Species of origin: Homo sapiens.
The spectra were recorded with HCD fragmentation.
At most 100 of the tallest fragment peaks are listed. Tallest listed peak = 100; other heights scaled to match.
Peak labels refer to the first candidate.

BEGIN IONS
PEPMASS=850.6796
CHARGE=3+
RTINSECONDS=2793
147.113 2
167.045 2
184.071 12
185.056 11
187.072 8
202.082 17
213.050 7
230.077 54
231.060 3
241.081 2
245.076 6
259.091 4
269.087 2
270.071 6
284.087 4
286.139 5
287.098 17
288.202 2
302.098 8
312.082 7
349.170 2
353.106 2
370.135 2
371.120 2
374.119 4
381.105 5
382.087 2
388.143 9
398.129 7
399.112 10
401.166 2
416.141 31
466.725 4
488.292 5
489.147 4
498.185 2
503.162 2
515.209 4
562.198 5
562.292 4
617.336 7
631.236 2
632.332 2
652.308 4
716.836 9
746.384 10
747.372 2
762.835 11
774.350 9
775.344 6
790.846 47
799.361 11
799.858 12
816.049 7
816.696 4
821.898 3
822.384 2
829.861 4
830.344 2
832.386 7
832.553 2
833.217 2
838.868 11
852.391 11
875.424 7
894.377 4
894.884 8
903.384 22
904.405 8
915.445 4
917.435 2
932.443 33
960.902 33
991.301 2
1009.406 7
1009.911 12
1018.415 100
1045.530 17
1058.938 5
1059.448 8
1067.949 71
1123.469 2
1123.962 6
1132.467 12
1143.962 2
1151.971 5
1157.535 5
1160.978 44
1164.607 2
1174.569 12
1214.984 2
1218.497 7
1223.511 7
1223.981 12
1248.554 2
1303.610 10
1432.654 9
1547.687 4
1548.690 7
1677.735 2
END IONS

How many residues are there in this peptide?
22 residues long.

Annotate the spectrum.
147.113	y1
488.292	y4
617.336	y5
746.384	y6
875.424	y7
932.443	y8
466.725	y8++
1045.530	y9
1174.569	y10
1303.610	y11
652.308	y11++
1432.654	y12
716.836	y12++
1547.687	y13
774.350	y13++
838.868	y14++
903.384	y15++
960.902	y16++
1018.415	y17++
1067.949	y18++
1132.467	y19++
1160.978	y20++
1218.497	y21++
230.077	b2
287.098	b3
416.141	b4
515.209	b5
1157.535	y10-NH3
829.861	y14-H2O++
830.344	y14-NH3++
894.377	y15-H2O++
894.884	y15-NH3++
1009.406	y17-H2O++
1009.911	y17-NH3++
1058.938	y18-H2O++
1123.469	y19-H2O++
1123.962	y19-NH3++
1151.971	y20-H2O++
213.050	b2-NH3
269.087	b3-H2O
270.071	b3-NH3
398.129	b4-H2O
399.112	b4-NH3
498.185	b5-NH3
202.082	a2
388.143	a4
187.072	int(GE)
231.060	int(DD)
241.081	int(EE-H2O)
245.076	int(DE)
259.091	int(EE)
284.087	int(DGE-H2O)
286.139	int(GEV)
302.098	int(DGE)
374.119	int(DEE)
401.166	int(DGEV)
489.147	int(DDEE)
503.162	int(EEDE)
1059.448	y18-H2O++ iso1
1548.690	y13 iso1

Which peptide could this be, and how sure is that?
NDGEVDDEEDEEELGEEERGQK
Est. probability: 0.99